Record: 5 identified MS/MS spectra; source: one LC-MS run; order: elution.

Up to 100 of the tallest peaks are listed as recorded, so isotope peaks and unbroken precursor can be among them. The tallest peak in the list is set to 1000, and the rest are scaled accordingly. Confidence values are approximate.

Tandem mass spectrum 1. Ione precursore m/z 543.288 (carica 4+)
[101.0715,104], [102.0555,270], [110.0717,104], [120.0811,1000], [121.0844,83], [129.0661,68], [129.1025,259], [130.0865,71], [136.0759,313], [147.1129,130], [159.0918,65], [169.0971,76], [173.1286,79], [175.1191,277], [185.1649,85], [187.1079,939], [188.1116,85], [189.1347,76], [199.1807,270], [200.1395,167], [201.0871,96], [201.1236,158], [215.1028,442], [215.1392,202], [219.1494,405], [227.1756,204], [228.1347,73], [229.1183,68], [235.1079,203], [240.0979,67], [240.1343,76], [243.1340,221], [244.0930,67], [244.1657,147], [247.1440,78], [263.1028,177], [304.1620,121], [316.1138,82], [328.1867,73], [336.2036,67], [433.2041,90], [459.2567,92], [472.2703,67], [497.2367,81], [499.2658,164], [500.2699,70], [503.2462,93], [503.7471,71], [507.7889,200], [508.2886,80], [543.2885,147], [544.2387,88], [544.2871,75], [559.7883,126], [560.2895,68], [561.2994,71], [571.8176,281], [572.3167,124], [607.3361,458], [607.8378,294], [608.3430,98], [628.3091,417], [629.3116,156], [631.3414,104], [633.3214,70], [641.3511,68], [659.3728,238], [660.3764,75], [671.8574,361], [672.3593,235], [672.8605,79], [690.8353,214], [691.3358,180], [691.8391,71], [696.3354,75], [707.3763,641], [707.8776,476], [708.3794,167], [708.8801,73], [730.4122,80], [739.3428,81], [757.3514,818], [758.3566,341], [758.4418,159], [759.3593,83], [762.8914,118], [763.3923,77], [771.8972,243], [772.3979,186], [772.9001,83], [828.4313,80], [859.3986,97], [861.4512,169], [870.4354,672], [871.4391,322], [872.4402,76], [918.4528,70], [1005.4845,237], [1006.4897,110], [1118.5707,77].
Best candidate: QKEQLEAEAQALRQELER as its M+1 isotope, probability 90%
Formula: C90H153N29O33; Protein: Pre-B-cell leukemia transcription factor-interacting protein 1 (PBXIP1, Q96AQ6); Position in protein: 383-400; Stretches of unproven order: Q1-L5, L12-R13, Q14-L16
Fragment annotation: y1 175.1191, y2 304.1620, y7^2 472.2703, y8^2 507.7889, y9^2 571.8176, y10^2 607.3361, y11^2 671.8574, y12^2 707.3763, y13^2 771.8972, b13^3 499.2658, y13-H2O^2 762.8914, b2-NH3 240.1343, b2-H2O^2 120.0811, b4-NH3 497.2367, a1 101.0715, E immonium 102.0555, y8^2+i 508.2886, y9^2+i 572.3167, y10^2+i 607.8378, y10^2+2i 608.3430, y11^2+i 672.3593, y11^2+2i 672.8605, y12^2+i 707.8776, y12^2+2i 708.3794, y12^2+3i 708.8801, y13-H2O^2+i 763.3923, y13^2+i 772.3979, y13^2+2i 772.9001

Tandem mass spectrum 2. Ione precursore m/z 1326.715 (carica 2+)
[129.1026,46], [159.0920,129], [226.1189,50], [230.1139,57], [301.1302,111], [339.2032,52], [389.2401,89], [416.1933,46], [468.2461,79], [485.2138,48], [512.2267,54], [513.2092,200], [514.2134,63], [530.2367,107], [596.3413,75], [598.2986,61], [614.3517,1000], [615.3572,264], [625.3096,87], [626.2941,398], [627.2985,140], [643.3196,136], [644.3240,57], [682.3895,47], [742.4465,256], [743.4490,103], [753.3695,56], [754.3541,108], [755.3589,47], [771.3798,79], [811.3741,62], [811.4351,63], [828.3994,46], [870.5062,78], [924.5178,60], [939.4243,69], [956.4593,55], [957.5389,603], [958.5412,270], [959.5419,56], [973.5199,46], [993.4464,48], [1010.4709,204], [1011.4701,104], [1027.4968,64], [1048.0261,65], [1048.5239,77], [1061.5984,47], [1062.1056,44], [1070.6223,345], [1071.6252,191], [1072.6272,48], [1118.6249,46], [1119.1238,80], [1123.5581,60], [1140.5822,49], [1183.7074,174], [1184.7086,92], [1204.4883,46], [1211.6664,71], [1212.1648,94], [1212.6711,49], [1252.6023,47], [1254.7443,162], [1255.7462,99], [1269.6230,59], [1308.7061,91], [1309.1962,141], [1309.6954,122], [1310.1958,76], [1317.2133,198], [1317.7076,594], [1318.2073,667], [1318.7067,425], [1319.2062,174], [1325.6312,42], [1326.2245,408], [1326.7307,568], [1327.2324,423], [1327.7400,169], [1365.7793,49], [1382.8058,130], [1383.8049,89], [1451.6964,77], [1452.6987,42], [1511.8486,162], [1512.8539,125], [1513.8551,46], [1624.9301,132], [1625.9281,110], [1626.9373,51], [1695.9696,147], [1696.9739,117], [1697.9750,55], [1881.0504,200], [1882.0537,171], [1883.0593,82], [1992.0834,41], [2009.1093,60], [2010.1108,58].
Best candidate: QTWNLQGQALEQAIISQKPQLEK as its M+1 isotope, probability 90%
Formula: C117H191N33O37; Protein: Tyrosine-protein kinase SYK (SYK, P43405); Position in protein: 134-156; Stretches of unproven order: Q1-T2, P19-Q20, L21-K23
Fragment annotation: y3 389.2401, y5 614.3517, y6 742.4465, y7 870.5062, y8 957.5389, y9 1070.6223, y10 1183.7074, y11 1254.7443, y12 1382.8058, y13 1511.8486, y14 1624.9301, y15 1695.9696, y17 1881.0504, y18 2009.1093, y19^2 1061.5984, y20^2 1118.6249, y21^2 1211.6664, b2 230.1139, b3 416.1933, b4 530.2367, b5 643.3196, b6 771.3798, b7 828.3994, b8 956.4593, b9 1027.4968, b10 1140.5822, b11 1269.6230, y1-H2O 129.1026, y5-H2O 596.3413, y12-NH3 1365.7793, y18-NH3 1992.0834, b4-H2O 512.2267, b4-NH3 513.2092, b5-H2O 625.3096, b5-NH3 626.2941, b6-H2O 753.3695, b6-NH3 754.3541, b7-NH3 811.3741, b9-NH3 1010.4709, b10-NH3 1123.5581, b11-NH3 1252.6023, b13-NH3 1451.6964, precursor-H2O^2 1317.2133, precursor-NH3^2 1317.7076, int(PQ) 226.1189, int(WN) 301.1302, int(PQL) 339.2032, int(PQLE) 468.2461, W immonium 159.0920, b4-NH3+i 514.2134, y5+i 615.3572, b5-NH3+i 627.2985, b5+i 644.3240, y6+i 743.4490, b6-NH3+i 755.3589, y8+i 958.5412, y8+2i 959.5419, b9-NH3+i 1011.4701, y19^2+i 1062.1056, y9+i 1071.6252, y9+2i 1072.6272, y20^2+i 1119.1238, y10+i 1184.7086, y21^2+i 1212.1648, y21^2+2i 1212.6711, y11+i 1255.7462, precursor-NH3^2+i 1318.2073, precursor-NH3^2+2i 1318.7067, precursor-NH3^2+3i 1319.2062, y12+i 1383.8049, b13-NH3+i 1452.6987, y13+i 1512.8539, y13+2i 1513.8551, y14+i 1625.9281, y14+2i 1626.9373, y15+i 1696.9739, y15+2i 1697.9750, y17+i 1882.0537, y17+2i 1883.0593, y18+i 2010.1108

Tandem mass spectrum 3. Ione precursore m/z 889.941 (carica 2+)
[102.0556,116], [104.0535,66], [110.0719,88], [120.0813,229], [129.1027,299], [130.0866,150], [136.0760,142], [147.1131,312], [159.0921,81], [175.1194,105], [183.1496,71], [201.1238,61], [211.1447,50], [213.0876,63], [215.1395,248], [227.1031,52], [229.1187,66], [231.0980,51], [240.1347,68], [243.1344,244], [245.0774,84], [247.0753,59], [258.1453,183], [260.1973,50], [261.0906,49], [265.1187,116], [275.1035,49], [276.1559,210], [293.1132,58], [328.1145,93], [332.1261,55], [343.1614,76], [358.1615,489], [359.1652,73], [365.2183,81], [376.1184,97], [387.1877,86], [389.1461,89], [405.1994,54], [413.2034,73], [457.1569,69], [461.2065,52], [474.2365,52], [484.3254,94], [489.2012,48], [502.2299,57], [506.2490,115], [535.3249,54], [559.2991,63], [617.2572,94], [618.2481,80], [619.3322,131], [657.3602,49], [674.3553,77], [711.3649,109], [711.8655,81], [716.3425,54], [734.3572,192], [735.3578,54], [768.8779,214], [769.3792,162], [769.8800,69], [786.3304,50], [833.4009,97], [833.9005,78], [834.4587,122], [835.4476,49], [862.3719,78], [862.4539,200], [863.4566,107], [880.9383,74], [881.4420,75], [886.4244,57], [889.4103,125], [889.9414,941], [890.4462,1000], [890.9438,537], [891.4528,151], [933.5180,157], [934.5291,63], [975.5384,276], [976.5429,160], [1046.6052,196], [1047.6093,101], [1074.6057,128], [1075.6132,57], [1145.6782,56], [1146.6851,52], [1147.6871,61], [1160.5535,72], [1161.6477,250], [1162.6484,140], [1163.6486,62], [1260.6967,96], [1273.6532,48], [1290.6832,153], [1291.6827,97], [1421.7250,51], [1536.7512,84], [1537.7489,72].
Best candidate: LEDMESVLKDLTEEK, probability 99%
Formula: C75H127N17O30S; Protein: Gasdermin-B (GSDMB, Q8TAX9); Position in protein: 258-272; Stretches of unproven order: none
Fragment annotation: y1 147.1131, y2 276.1559, y3 405.1994, y4 506.2490, y5 619.3322, y6 734.3572, y7 862.4539, y8 975.5384, y9 1074.6057, y10 1161.6477, y11 1290.6832, y12 1421.7250, y12^2 711.3649, y13 1536.7512, y13^2 768.8779, y14^2 833.4009, b2 243.1344, b3 358.1615, b4 489.2012, b5 618.2481, b10 1160.5535, y1-H2O 129.1027, y1-NH3 130.0866, y2-H2O 258.1453, y3-H2O 387.1877, y6-H2O 716.3425, b7-H2O 786.3304, a2 215.1395, a4 461.2065, precursor-H2O^2 880.9383, precursor^2 889.9414, int(DL-CO) 201.1238, int(TE-H2O) 213.0876, int(DL) 229.1187, int(TE) 231.0980, int(ED) 245.0774, int(DM) 247.0753, int(ME) 261.0906, int(EDM) 376.1184, E immonium 102.0556, M immonium 104.0535, b3+i 359.1652, y12^2+i 711.8655, y6+i 735.3578, y13^2+i 769.3792, y13^2+2i 769.8800, y14^2+i 833.9005, y7+i 863.4566, precursor-H2O^2+i 881.4420, precursor^2+i 890.4462, precursor^2+2i 890.9438, precursor^2+3i 891.4528, y8+i 976.5429, y9+i 1075.6132, y10+i 1162.6484, y10+2i 1163.6486, y11+i 1291.6827, y13+i 1537.7489

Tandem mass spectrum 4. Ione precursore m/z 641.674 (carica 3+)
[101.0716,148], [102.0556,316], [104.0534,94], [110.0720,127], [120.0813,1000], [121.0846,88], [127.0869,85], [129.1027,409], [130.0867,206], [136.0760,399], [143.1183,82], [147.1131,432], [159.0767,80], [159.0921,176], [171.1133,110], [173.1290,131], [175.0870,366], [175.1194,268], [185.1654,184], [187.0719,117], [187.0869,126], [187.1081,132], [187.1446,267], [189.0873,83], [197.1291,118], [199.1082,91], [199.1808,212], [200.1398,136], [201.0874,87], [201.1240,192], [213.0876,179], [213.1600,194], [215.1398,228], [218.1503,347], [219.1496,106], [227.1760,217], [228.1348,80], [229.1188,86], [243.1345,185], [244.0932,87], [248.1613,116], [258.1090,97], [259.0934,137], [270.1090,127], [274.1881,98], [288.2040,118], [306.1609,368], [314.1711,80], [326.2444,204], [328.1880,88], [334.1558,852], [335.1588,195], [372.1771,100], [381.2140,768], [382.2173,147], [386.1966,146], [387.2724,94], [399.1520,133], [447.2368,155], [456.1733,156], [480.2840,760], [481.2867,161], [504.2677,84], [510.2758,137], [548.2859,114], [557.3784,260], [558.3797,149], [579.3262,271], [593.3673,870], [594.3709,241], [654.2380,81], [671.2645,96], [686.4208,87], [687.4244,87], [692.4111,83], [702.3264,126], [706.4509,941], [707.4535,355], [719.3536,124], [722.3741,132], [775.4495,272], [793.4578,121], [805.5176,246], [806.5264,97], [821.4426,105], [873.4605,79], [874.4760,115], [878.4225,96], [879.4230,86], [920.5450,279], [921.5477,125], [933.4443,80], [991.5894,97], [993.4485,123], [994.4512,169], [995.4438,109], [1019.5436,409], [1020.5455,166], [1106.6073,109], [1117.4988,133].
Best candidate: FWITNGPDADVLIVYAK as its M+1 isotope, probability 90%
Formula: C92H136N20O25; Protein: Isovaleryl-CoA dehydrogenase, mitochondrial (IVD, P26440); Position in protein: 197-213; Stretches of unproven order: F1-W2, N5-G6
Fragment annotation: y1 147.1131, y2 218.1503, y3 381.2140, y4 480.2840, y5 593.3673, y6 706.4509, y7 805.5176, y8 920.5450, y9 991.5894, y10 1106.6073, b2 334.1558, b3 447.2368, b4 548.2859, b6 719.3536, b10 1117.4988, y1-H2O 129.1027, y1-NH3 130.0867, y2-H2O 200.1398, y2-NH3 201.1240, b6-NH3 702.3264, a2 306.1609, int(DA-CO) 159.0767, int(VL-CO) 185.1654, int(DA) 187.0719, int(IT-CO) 187.1446, int(IT-H2O) 197.1291, int(LI-CO) 199.1808, int(PD) 213.0876, int(VL) 213.1600, int(IT) 215.1398, int(LI) 227.1760, int(GPD) 270.1090, int(VLI) 326.2444, int(DVL) 328.1880, int(PDAD) 399.1520, F immonium 120.0813, Y immonium 136.0760, W immonium 159.0921, F immonium+i 121.0846, b2+i 335.1588, y3+i 382.2173, y4+i 481.2867, y5+i 594.3709, y6+i 707.4535, y7+i 806.5264, y8+i 921.5477

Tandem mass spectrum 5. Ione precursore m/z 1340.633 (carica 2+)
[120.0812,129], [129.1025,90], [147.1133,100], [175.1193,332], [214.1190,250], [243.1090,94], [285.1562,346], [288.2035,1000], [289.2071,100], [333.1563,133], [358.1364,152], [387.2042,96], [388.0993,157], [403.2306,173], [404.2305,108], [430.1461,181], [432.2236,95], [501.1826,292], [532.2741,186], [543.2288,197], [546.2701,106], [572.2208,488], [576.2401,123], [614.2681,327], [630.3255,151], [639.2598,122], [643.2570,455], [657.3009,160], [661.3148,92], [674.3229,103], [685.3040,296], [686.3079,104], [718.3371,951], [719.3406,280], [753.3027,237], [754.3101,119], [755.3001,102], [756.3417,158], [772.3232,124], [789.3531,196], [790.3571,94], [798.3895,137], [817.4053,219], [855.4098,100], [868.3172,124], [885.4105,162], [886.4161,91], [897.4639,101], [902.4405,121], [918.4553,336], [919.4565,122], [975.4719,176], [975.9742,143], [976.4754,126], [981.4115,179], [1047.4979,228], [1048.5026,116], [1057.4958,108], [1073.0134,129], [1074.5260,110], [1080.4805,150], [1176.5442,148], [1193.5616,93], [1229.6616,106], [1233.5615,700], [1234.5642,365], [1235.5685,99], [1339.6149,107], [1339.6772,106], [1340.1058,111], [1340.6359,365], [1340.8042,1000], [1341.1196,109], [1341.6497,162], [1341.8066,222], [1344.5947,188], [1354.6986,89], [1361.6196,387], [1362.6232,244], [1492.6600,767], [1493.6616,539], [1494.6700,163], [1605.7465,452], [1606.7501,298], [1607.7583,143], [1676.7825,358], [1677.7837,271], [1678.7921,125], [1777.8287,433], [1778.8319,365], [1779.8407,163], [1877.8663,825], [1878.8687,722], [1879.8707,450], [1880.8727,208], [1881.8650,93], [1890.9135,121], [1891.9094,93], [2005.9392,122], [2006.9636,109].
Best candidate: VNAFNQDITALMQGEETVGEEDIR as its M+1 isotope, probability 90%
Formula: C112H179N31O43S; Protein: Interferon-induced GTP-binding protein Mx1 (MX1, P20591); Position in protein: 379-402; Stretches of unproven order: V1-N2
Fragment annotation: y1 175.1193, y2 288.2035, y3 403.2306, y4 532.2741, y5 661.3148, y6 718.3371, y7 817.4053, y8 918.4553, y9 1047.4979, y10 1176.5442, y11 1233.5615, y12 1361.6196, y13 1492.6600, y14 1605.7465, y15 1676.7825, y16 1777.8287, y17 1890.9135, y18 2005.9392, b2 214.1190, b3 285.1562, b4 432.2236, b5 546.2701, b6 674.3229, b7 789.3531, b8 902.4405, b10 1074.5260, y12-NH3 1344.5947, b6-NH3 657.3009, b7-NH3 772.3232, b8-NH3 885.4105, b10-NH3 1057.4958, a4 404.2305, int(NQ) 243.1090, int(NAF) 333.1563, int(NQD) 358.1364, F immonium 120.0812, y2+i 289.2071, y6+i 719.3406, b7+i 790.3571, b8-NH3+i 886.4161, y8+i 919.4565, y9+i 1048.5026, y11+i 1234.5642, y11+2i 1235.5685, y12+i 1362.6232, y13+i 1493.6616, y13+2i 1494.6700, y14+i 1606.7501, y14+2i 1607.7583, y15+i 1677.7837, y15+2i 1678.7921, y16+i 1778.8319, y16+2i 1779.8407, y17+i 1891.9094

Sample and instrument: Material from Homo sapiens was analysed. Triton X-100/TBS protein extraction, ProteoMiner low-abundance protein enrichment, tryptic digestion, peptide fractionation; LC-MS/MS on Q Exactive HF with PRM verification. The sample: material: bladder tissue; method: LC-MS/MS, Q Exactive HF. Protein cleavage by trypsin. The data were collected using HCD fragmentation.